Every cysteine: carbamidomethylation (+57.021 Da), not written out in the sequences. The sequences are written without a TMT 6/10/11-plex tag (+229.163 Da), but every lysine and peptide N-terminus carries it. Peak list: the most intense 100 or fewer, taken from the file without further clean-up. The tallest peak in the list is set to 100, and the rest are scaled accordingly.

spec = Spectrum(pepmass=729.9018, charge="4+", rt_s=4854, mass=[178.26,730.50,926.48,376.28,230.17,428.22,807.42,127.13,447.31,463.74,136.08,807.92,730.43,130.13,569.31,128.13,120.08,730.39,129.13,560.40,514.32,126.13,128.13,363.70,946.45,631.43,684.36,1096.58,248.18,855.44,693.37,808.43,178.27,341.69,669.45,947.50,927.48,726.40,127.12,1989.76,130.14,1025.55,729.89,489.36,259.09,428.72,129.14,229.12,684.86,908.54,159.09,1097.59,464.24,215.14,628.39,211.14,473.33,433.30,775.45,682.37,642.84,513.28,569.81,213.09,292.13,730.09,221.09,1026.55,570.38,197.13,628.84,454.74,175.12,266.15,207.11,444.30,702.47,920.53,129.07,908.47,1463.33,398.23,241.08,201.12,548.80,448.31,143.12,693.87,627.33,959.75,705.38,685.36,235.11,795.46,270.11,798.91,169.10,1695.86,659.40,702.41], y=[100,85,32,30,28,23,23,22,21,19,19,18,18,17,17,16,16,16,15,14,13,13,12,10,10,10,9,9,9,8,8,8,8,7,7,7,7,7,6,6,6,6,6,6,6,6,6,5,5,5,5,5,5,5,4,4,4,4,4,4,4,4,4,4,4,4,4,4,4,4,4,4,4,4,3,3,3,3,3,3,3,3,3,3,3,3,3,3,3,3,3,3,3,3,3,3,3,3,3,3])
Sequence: THVDILNDFTLDVMEELAALAK (99%)
Mods: only the fixed ones
Molecular formula: C125[13C]8H216N28[15N]2O40S
Theoretical neutral mass: 2915.5720 Da
Mass error: +2.1 ppm
Explained intensity: 38%
Bond coverage: 12 of 21
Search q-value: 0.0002
From protein: Uridine 5'-monophosphate synthase (Umps, G3GSP0)
Protein positions: 282-303
Protein's organism: Cricetulus griseus
Measured neutral mass: 2915.578 Da
Stretches of unproven order: T1-D4, N7-D8, L11-D12, V13-L17
Peak annotations: 376.28 y1, 447.31 y2, 560.40 y3, 631.43 y4, 702.47 y5, 682.37 b4, 341.69 b4^2, 795.46 b5, 398.23 b5^2, 908.54 b6, 569.31 b8^2, 642.84 b9^2, 693.37 b10^2, 807.42 b12^2, 684.36 b10-H2O^2, 798.91 b12-NH3^2, 120.08 immonium F, 230.17 cleaved tag, 126.13 tag reporter, 127.12 tag reporter, 127.13 tag reporter, 128.13 tag reporter, 128.13 tag reporter, 129.13 tag reporter, 129.14 tag reporter, 130.13 tag reporter, 130.14 tag reporter, 448.31 y2 iso1, 569.81 b8^2 iso1, 684.86 b10-H2O^2 iso1, 685.36 b10-H2O^2 iso2, 693.87 b10^2 iso1, 807.92 b12^2 iso1, 808.43 b12^2 iso2

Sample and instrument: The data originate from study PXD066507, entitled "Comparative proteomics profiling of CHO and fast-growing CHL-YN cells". Sample species: Cricetulus griseus. The sample: tmt channels: CHO-K1-IgG cells, CHL-YN-IgG cells, lung tissue (triplicates); fraction: 12. Digest: trypsin. The measurements used Orbitrap Fusion Lumos as the mass spectrometer and HCD for fragmentation.